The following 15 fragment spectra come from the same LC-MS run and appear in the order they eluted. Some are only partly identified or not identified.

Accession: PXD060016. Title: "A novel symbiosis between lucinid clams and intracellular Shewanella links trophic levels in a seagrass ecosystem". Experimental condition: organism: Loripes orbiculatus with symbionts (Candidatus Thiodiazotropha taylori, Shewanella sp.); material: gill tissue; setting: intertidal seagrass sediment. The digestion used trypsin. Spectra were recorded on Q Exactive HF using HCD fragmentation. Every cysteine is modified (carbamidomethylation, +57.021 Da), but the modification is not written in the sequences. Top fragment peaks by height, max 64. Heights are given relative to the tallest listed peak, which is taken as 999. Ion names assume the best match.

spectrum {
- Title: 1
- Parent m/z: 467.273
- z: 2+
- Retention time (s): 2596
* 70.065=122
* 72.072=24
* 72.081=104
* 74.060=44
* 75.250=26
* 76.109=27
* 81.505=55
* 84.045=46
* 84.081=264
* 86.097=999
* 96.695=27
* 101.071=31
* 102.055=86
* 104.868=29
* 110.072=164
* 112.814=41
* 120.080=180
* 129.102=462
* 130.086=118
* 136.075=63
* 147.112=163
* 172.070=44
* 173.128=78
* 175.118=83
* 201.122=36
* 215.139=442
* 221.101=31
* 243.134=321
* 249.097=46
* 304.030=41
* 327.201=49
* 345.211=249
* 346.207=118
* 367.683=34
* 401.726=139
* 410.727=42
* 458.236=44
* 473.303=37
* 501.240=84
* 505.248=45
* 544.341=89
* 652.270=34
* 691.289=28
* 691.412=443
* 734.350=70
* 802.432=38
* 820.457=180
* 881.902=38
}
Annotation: none made
Potential peptides: none found

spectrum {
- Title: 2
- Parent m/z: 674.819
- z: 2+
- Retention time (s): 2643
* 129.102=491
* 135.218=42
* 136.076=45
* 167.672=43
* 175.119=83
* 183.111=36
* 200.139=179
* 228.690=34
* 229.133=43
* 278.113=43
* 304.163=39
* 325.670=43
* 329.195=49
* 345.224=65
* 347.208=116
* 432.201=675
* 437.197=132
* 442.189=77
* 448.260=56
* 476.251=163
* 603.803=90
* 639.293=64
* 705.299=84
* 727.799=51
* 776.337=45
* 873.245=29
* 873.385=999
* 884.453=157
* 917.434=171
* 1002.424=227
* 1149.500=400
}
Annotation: none made
Potential peptides: unassigned

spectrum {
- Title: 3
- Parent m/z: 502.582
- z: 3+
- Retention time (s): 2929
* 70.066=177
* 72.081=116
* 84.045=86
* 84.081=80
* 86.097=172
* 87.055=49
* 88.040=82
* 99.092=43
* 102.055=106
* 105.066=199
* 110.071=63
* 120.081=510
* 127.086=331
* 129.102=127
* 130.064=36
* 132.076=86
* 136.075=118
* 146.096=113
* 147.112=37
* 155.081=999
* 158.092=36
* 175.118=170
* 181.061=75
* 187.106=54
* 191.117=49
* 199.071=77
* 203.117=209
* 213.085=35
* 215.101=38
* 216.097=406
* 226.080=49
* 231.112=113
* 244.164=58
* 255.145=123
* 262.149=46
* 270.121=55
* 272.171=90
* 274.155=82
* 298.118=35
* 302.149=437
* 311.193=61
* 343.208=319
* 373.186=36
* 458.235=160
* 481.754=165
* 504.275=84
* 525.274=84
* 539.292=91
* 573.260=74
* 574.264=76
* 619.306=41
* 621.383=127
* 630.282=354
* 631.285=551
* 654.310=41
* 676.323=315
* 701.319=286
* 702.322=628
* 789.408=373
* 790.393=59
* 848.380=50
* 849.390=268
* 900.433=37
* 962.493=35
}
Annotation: 70.066 is imm P, 72.081 is imm V, 84.045 is imm E-H2O, 86.097 is imm L/I, 87.055 is a1, 88.040 is imm D, 102.055 is imm E, 110.071 is imm H, 158.092 is y1-NH3, 175.118 is y1, 226.080 is b2-NH3, 311.193 is y5++, 481.754 is y8++, 525.274 is y9++, 621.383 is y5, 962.493 is y8
Potential peptides:
- NQDVSPDEPHVIR, probability 40%

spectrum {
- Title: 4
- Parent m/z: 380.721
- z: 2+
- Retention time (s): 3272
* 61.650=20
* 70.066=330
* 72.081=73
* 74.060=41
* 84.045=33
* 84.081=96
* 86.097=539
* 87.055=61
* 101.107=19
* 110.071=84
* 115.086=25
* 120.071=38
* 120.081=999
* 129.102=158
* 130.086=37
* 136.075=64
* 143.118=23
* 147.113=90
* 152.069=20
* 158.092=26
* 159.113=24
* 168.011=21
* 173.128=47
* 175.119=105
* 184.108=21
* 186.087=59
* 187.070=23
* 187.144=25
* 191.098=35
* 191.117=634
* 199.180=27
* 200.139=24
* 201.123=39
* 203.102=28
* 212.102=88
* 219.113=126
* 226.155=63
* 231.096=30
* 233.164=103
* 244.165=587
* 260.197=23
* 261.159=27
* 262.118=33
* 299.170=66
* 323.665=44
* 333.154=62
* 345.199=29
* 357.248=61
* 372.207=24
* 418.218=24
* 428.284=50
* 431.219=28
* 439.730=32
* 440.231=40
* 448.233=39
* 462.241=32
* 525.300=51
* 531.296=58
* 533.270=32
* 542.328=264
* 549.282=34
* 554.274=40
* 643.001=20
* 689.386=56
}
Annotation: 70.066 is imm P, 84.081 is imm K-NH3, 86.097 is imm L/I, 87.055 is imm N, 101.107 is imm K, 120.081 is imm F, 129.102 is y1-H2O, 130.086 is y1-NH3, 147.113 is y1, 158.092 is internal NA-CO, 186.087 is internal NA, 191.117 is a2, 219.113 is b2, 226.155 is y2-H2O, 244.165 is y2, 262.118 is internal FN, 299.170 is internal NAL, 333.154 is b3, 345.199 is y6++, 357.248 is y3, 372.207 is parent-NH3++, 428.284 is y4, 525.300 is y5-NH3, 542.328 is y5, 689.386 is y6
Potential peptides:
- AFNALPK, probability 90%

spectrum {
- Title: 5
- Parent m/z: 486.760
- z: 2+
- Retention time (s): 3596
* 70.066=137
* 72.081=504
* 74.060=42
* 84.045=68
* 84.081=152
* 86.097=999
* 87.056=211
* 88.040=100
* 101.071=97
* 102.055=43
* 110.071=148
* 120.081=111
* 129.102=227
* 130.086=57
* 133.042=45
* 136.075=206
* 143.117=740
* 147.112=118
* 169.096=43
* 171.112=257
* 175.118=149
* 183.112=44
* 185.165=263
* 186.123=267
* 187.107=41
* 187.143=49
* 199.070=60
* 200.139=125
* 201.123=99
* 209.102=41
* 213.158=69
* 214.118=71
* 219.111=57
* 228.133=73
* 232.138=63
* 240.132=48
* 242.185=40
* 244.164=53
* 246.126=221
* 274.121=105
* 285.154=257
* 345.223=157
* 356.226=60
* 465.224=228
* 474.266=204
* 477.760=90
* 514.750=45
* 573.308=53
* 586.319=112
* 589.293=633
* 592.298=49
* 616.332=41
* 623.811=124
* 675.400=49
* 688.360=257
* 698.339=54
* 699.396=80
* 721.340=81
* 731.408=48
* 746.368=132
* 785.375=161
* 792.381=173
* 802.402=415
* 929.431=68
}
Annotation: 72.081 is imm V, 84.045 is imm E-H2O, 86.097 is imm L/I, 87.056 is imm N, 88.040 is imm D, 102.055 is imm E, 143.117 is a2, 171.112 is b2, 186.123 is internal NV-CO, 200.139 is internal LN-CO, 214.118 is internal NV, 228.133 is internal LN, 232.138 is y2, 285.154 is b3, 345.223 is y3, 474.266 is y4, 589.293 is y5, 688.360 is y6, 785.375 is y7-NH3, 802.402 is y7
Potential peptides:
- GLNVDEIRG, probability 95%

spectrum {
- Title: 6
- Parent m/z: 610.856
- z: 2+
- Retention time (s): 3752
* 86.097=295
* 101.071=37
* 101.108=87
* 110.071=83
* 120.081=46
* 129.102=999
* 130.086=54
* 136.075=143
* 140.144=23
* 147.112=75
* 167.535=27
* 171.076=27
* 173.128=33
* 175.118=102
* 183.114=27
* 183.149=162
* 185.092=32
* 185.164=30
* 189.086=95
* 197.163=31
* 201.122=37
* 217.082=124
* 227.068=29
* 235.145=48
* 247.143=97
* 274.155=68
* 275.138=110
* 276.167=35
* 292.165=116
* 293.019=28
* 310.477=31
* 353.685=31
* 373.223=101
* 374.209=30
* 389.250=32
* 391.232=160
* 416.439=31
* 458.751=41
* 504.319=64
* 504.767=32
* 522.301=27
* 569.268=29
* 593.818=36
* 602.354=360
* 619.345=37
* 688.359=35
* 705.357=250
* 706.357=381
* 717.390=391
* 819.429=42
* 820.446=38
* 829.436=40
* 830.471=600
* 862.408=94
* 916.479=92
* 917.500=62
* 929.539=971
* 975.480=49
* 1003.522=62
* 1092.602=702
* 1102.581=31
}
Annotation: 86.097 is imm L/I, 101.108 is a1, 136.075 is imm Y, 175.118 is y1, 274.155 is b2-H2O, 275.138 is b2-NH3, 276.167 is y2, 292.165 is b2, 373.223 is b3-H2O, 374.209 is b3-NH3, 389.250 is y3, 391.232 is b3, 504.319 is b4, 602.354 is y5, 619.345 is b5, 717.390 is y6, 830.471 is y7, 929.539 is y8, 1092.602 is y9
Potential peptides:
- KYVIDNVITR, probability 99%

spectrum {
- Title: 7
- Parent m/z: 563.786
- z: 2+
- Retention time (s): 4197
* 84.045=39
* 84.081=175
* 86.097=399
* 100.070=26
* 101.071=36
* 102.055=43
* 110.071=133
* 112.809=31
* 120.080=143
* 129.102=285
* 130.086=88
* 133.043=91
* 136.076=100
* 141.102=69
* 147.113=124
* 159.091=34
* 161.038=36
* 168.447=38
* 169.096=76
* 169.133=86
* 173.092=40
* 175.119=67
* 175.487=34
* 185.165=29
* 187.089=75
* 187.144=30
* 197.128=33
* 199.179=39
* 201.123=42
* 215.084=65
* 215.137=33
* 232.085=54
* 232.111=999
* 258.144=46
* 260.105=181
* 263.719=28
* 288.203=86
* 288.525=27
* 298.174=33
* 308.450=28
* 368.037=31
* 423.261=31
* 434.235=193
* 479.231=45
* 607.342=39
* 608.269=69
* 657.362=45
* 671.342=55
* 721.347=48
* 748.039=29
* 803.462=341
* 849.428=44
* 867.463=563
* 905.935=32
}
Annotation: none made
Potential peptides: no confident match

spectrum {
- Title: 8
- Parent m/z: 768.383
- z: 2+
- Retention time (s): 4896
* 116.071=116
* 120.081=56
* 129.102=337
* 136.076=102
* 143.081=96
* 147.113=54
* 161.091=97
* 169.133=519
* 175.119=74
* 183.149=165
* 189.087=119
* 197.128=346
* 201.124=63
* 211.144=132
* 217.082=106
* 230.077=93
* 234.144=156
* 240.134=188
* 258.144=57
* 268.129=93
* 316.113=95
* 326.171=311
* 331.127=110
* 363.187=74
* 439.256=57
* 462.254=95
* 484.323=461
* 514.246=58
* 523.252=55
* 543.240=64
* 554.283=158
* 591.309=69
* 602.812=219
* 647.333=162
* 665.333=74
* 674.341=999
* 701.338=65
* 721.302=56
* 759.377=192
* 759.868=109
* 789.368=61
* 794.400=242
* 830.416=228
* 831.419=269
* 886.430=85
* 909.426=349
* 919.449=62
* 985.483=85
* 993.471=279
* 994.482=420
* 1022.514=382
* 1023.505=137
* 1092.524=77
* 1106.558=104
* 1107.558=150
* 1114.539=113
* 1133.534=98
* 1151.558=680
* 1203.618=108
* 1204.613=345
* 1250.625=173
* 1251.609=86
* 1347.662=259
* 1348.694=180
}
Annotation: 120.081 is imm F, 161.091 is a2, 189.087 is b2, 234.144 is y2, 258.144 is a3, 268.129 is b3-H2O, 326.171 is internal PVE, 363.187 is y3, 439.256 is internal PVEL, 462.254 is y4, 514.246 is b5, 554.283 is internal PVELD, 647.333 is y6, 665.333 is y12-H2O++, 674.341 is y12++, 759.377 is parent-H2O++, 759.868 is parent-NH3++, 794.400 is y7, 909.426 is y8, 1022.514 is y9, 1133.534 is y10-H2O, 1151.558 is y10, 1250.625 is y11, 1347.662 is y12
Potential peptides:
- STPVELDFGQVEKS, probability 99%

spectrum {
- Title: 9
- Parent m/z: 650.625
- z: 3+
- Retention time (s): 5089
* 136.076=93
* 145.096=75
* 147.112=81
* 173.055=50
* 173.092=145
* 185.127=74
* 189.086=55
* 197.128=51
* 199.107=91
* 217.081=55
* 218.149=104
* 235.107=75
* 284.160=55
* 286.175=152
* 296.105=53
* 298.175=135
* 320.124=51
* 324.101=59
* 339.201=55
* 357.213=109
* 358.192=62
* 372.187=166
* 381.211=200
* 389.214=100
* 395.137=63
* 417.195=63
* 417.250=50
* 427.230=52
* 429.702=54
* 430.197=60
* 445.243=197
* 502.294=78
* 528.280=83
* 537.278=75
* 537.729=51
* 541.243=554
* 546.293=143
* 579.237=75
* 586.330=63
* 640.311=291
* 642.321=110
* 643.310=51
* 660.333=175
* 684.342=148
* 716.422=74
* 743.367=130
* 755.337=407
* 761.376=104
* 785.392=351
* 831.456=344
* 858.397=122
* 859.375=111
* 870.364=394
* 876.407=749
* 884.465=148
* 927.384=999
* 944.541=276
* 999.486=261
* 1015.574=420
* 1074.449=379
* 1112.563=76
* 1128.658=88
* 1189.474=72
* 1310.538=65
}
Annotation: none made
Potential peptides: not identified
Some peaks fit a peptide that may have been co-isolated: TAIAIDTIINQK (2+), giving 147.112 is y1, 173.092 is b2, 286.175 is b3, 357.213 is b4, 389.214 is y3, 831.456 is y7, 944.541 is y8, 1015.574 is y9, 1128.658 is y10

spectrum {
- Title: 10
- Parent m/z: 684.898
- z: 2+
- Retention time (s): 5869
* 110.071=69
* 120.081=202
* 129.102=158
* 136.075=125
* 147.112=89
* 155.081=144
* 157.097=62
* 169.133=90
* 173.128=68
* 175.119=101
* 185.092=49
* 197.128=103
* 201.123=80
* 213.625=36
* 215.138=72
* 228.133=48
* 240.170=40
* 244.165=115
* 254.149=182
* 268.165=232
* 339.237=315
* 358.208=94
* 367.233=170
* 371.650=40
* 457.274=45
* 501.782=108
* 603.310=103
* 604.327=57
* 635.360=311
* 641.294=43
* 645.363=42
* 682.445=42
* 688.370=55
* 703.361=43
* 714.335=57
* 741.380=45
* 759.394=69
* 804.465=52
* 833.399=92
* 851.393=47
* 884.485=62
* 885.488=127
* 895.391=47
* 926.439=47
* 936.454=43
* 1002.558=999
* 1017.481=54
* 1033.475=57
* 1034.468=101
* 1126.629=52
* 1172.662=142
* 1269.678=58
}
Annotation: 120.081 is imm F, 129.102 is y1-H2O, 147.112 is y1, 155.081 is internal PG, 169.133 is a2, 197.128 is b2, 244.165 is y2, 254.149 is b3, 268.165 is internal PGL, 339.237 is a4, 358.208 is y3, 367.233 is b4, 457.274 is y4, 501.782 is y9++, 635.360 is y12++, 645.363 is internal PTSFLV, 804.465 is y7, 1002.558 is y9, 1172.662 is y11
Potential peptides:
- VPGLPTSFLVNPK, probability 99%

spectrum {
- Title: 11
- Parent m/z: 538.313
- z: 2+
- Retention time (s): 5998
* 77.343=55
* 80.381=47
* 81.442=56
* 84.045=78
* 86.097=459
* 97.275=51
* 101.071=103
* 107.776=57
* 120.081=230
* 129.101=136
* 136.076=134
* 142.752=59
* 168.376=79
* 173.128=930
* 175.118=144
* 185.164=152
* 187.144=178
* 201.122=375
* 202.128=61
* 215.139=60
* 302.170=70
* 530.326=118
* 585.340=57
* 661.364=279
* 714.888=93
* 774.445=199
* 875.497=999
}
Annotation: 84.045 is imm E-H2O, 86.097 is imm L/I, 173.128 is a2, 175.118 is y1, 187.144 is internal TL-CO, 201.122 is b2, 202.128 is b2 13C, 215.139 is internal TL, 302.170 is b3, 530.326 is y4, 661.364 is y5, 774.445 is y6, 875.497 is y7
Potential peptides:
- TVTLMELIR, probability 90%

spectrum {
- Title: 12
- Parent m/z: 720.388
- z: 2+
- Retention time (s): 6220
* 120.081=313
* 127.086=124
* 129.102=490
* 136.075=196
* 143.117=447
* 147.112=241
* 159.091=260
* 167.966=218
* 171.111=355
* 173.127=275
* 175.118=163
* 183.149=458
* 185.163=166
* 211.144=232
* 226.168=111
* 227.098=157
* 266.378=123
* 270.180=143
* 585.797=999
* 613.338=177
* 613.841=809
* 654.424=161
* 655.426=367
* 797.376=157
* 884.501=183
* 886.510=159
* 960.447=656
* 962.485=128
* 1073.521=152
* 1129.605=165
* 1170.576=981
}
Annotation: none made
Potential peptides: unknown

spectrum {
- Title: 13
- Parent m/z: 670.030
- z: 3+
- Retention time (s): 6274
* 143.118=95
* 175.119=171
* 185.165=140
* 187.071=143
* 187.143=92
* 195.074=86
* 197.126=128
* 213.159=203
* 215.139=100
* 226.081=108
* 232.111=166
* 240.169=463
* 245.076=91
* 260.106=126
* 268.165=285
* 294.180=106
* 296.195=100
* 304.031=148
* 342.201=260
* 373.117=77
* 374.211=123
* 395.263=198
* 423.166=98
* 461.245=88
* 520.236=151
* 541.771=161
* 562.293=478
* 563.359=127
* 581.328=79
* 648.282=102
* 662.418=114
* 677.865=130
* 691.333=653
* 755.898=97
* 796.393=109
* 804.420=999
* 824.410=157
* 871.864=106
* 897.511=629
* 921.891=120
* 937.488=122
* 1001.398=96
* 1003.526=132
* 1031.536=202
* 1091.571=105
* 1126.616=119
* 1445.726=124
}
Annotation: none made
Potential peptides: none found

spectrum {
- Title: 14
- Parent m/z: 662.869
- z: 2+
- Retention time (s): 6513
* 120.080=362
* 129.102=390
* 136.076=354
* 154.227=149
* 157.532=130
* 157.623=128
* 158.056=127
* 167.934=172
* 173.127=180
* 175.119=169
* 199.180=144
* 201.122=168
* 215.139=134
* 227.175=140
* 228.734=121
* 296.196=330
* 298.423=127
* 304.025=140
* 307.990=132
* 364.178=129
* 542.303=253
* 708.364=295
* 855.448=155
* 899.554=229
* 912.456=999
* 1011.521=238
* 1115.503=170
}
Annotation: 120.080 is imm F, 173.127 is a2, 175.119 is y1, 201.122 is b2, 296.196 is b3-H2O, 708.364 is y6, 912.456 is y8, 1011.521 is y9
Potential peptides:
- ISLVGFGTFEVR, probability 95%

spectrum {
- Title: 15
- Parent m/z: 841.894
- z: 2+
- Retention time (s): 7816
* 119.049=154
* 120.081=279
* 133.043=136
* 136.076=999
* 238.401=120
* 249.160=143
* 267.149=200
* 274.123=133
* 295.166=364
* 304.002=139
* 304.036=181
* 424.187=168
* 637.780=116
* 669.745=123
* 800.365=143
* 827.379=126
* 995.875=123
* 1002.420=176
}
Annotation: 120.081 is imm F, 133.043 is imm C(cam), 136.076 is imm Y, 267.149 is a2, 274.123 is internal IC, 295.166 is y2, 424.187 is b3, 800.365 is b7, 1002.420 is b9
Potential peptides:
- FFEFAGTSDICLYI, probability 85%